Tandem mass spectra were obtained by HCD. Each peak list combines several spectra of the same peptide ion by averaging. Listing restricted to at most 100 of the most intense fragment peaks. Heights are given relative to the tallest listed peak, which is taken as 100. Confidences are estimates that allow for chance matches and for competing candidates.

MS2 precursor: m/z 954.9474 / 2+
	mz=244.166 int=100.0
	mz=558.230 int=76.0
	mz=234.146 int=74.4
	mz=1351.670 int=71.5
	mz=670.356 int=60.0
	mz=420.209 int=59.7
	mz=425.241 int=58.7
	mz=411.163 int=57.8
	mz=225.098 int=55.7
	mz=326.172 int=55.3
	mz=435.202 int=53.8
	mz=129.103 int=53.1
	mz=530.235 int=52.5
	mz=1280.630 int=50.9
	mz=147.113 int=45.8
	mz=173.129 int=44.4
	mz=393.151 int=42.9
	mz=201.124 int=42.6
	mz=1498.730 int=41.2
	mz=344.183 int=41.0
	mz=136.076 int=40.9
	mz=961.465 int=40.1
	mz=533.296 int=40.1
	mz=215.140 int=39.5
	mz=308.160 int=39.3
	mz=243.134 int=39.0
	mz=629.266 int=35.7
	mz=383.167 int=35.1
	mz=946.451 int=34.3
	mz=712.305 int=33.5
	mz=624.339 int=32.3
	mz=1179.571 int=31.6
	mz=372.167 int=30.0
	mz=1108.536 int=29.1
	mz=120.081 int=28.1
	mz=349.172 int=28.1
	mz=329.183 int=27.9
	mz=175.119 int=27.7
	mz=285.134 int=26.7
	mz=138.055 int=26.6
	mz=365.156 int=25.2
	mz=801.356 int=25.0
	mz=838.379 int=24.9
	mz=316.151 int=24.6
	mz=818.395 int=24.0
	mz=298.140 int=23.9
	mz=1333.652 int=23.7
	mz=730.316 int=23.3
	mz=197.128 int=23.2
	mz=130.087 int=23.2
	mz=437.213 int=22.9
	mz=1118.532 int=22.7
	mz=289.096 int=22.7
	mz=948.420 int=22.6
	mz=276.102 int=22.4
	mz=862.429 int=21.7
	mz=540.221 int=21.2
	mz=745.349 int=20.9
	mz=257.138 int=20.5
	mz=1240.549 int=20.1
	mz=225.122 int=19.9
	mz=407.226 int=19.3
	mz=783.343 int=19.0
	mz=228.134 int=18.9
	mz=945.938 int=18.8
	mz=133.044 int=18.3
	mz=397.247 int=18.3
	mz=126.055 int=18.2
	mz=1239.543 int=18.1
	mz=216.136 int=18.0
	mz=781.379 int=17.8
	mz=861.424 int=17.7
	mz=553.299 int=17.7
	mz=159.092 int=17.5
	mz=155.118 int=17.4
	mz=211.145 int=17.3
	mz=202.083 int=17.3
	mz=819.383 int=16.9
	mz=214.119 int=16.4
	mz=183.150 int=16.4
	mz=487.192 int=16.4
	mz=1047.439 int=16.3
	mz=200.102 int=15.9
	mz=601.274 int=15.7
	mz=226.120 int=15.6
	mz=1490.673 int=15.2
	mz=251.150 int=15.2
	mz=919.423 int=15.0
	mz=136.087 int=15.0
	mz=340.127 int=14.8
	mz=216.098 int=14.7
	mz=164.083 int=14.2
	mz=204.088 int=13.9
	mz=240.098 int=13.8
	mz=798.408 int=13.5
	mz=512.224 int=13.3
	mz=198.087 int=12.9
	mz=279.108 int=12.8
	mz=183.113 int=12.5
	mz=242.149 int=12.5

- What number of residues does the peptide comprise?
  Residue count: 17.

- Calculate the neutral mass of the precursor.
  The neutral mass is 1907.880 Da, from (m/z − 1.00728) × 2.

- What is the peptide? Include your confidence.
  1) AN(deam)SHFATAFYQHLADSK [confident]

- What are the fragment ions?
  y1+ at 147.113 | y2+ at 234.146 | y3+ at 349.172 | y4+ at 420.209 | y5+ at 533.296 | y6+ at 670.356 | y7+ at 798.408 | y8+ at 961.465 | y9+ at 1108.536 | y10+ at 1179.571 | y11+ at 1280.630 | y12+ at 1351.670 | y13+ at 1498.730 | y14++ at 818.395 | y16++ at 919.423 | b4+ at 411.163 | b5+ at 558.230 | b6+ at 629.266 | b7+ at 730.316 | b8+ at 801.356 | b9+ at 948.420 | b11+ at 1239.543 | b13++ at 745.349 | b15++ at 838.379 | y1-H2O+ at 129.103 | y1-NH3+ at 130.087 | y2-H2O+ at 216.136 | y7-NH3+ at 781.379 | y12-H2O+ at 1333.652 | b4-H2O+ at 393.151 | b5-H2O+ at 540.221 | b7-H2O+ at 712.305 | b8-H2O+ at 783.343 | a4+ at 383.167 | a5+ at 530.235 | a6+ at 601.274 | precursor-H2O++ at 945.938 | precursor-NH3++ at 946.451 | int. SH at 225.098 | int. HL at 251.150 | int. HF-CO at 257.138 | int. HF at 285.134 | int. N(deam)SH at 340.127 | int. SHF at 372.167 | int. HLAD at 437.213 | int. N(deam)SHF at 487.192 | immonium F at 120.081 | immonium Y at 136.076 | b11+ M+1 at 1240.549

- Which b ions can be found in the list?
  b4, b5, b6, b7, b8, b9, b11, b13 and b15.

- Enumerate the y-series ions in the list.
  y1, y2, y3, y4, y5, y6, y7, y8, y9, y10, y11, y12, y13, y14 and y16.

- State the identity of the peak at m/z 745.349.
  The ion b13++ gives the peak at m/z 745.349; it corresponds to the first 13 residues (ANSHFATAFYQHL), charge 2+.